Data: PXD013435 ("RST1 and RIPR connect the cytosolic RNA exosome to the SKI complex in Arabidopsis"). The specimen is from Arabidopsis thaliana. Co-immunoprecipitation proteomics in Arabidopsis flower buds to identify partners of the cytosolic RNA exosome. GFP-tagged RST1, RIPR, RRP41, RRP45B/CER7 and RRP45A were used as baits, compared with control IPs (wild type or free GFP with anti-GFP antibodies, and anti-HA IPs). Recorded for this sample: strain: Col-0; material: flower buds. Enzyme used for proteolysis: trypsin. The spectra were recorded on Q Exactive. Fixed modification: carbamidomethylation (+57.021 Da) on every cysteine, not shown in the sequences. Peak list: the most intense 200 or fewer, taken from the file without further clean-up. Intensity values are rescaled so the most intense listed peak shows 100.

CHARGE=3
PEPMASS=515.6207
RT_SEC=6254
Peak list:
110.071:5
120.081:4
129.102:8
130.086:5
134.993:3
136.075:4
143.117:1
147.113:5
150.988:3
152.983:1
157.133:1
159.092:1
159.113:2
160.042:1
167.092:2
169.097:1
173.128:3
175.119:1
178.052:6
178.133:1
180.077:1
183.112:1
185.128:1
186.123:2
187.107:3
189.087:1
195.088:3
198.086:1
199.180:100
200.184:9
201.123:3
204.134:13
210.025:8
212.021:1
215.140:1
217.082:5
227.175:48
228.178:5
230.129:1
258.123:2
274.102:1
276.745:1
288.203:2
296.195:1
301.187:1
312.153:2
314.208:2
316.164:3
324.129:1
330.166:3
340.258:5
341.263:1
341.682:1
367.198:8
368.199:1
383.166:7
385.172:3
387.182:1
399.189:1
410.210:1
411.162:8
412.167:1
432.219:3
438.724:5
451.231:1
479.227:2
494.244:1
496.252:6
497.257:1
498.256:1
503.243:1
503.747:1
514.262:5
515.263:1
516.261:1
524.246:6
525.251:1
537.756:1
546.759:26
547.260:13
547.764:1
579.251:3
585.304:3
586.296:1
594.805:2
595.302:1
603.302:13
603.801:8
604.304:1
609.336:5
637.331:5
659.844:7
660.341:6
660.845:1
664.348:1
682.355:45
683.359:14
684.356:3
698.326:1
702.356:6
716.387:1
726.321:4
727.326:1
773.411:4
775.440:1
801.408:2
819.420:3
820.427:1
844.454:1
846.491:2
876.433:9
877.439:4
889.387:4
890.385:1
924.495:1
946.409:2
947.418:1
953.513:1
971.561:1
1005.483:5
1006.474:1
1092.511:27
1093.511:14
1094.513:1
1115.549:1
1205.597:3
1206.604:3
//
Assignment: LLLISEGHPAFYGK [99%]
Formula: C74H113N17O19
Calculated monoisotopic mass: 1543.8399 Da
Error: +0.3 ppm
Explained intensity: 80%
Cleavages seen: 12 of 13
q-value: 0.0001
Precursor neutral mass: 1543.840 Da
Ion assignments:
199.18 a2+
227.18 b2+
682.36 y6+
1092.51 y10+
546.76 y10++
1093.51 y10+ isotope
683.36 y6+ isotope
547.26 y10++ isotope
204.13 y2+
603.30 y11++
876.43 y8+
200.18 a2+ isotope
129.10 y1-H2O+
367.20 y3+
411.16 int. SEGH
603.80 y11++ isotope
659.84 y12++
660.34 y12++ isotope
496.25 y4-H2O+
340.26 b3+
147.11 y1+
217.08 int. SE
110.07 immonium H
1005.48 y9+
228.18 b2+ isotope
438.72 y8++
130.09 y1-NH3+
120.08 immonium F
136.08 immonium Y
877.44 y8+ isotope
201.12 int. IS
195.09 int. GH
819.42 y7+
1206.60 y11+ isotope
1205.60 y11+
316.16 int. PAF
330.17 int. ISE
173.13 int. IS-CO
585.30 y5+
187.11 y2-NH3+
684.36 y6+ 2nd isotope
479.23 int. PAFY
167.09 int. GH-CO
186.12 y2-H2O+
312.15 int. ISE-H2O
314.21 int. LIS
169.10 int. PA
1094.51 y10+ 2nd isotope
189.09 int. SE-CO
547.76 y10++ 2nd isotope
660.85 y12++ 2nd isotope
503.75 y9++ isotope
537.76 y10-H2O++
503.24 y9++
716.39 y13++
341.68 y6++
368.20 y3+ isotope
412.17 int. SEGH isotope
820.43 y7+ isotope
604.30 y11++ 2nd isotope
324.13 int. EGH
410.21 y7++
296.20 int. LIS-H2O
274.10 int. SEG
341.26 b3+ isotope
183.11 int. IS-H2O
497.26 y4-H2O+ isotope